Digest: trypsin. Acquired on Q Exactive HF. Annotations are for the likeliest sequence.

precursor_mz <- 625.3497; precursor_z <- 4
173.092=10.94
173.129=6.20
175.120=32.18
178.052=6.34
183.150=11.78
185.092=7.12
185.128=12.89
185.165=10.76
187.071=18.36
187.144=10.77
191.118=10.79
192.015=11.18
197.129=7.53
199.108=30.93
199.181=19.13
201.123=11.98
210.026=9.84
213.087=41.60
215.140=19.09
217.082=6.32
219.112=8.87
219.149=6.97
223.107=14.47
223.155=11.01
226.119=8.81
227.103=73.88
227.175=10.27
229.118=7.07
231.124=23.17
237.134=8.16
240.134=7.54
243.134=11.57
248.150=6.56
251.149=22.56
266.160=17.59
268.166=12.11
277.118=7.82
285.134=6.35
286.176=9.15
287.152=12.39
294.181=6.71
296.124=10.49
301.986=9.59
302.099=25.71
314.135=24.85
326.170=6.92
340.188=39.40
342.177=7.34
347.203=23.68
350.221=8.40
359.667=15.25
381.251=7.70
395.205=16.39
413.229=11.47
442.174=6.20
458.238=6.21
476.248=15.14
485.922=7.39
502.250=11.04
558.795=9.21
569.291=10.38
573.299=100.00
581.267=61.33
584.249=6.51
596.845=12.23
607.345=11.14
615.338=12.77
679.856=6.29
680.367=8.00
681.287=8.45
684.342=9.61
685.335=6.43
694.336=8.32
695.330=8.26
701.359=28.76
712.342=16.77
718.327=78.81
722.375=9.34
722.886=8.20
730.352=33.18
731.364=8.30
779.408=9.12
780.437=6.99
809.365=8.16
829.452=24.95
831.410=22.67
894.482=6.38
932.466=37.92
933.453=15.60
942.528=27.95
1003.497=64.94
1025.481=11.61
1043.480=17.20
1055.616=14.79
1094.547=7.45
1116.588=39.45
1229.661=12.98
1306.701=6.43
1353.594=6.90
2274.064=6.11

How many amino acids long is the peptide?
Peptide length = 22 residues.

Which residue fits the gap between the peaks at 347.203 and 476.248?
Gap: 129.045 | Match: glutamate (E) | Residue mass: 129.043

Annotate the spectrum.
175.12 [y1 +R]; 347.20 [y3 +AT]; 476.25 [y4 +E]; 573.30 [y5 +P]; 287.15 [y5^2+]; 701.36 [y6 +Q]; 829.45 [y7 +K]; 942.53 [y8 +L]; 1055.62 [y9 +L]; 596.85 [y10^2+ +H]; 187.07 [b2 +AD]; 302.10 [b3 +D]; 681.29 [b6 +LEH]; 809.37 [b7 +K]; 1094.55 [b10 +TAL]; 1306.70 [b12 +LV]; 722.38 [b13^2+ +H]; 458.24 [y4-H2O]; 684.34 [y6-NH3]; 342.18 [y6-H2O^2+]; 268.17 [TAL-H2O internal]; 286.18 [TAL internal]; 350.22 [LVH internal]; 395.21 [EHK internal]

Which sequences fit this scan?
ADDLEHKTALLVHLLKQPEATR (0.99)

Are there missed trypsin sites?
missed=2; after K7 and K16.